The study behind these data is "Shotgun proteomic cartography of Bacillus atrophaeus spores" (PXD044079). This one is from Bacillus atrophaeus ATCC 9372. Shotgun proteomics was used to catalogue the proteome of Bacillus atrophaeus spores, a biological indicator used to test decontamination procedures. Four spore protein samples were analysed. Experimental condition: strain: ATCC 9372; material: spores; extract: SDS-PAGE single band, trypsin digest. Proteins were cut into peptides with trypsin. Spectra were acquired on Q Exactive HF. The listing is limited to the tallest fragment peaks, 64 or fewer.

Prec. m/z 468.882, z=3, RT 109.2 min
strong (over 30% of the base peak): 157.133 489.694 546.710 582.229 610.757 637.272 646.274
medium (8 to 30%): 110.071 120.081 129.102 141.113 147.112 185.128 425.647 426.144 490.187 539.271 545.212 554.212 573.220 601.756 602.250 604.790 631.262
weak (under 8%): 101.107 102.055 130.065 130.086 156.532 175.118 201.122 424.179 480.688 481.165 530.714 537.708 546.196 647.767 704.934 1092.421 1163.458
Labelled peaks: no assignments
Suggested sequence: unassigned
Precursor neutral mass: 1403.624 Da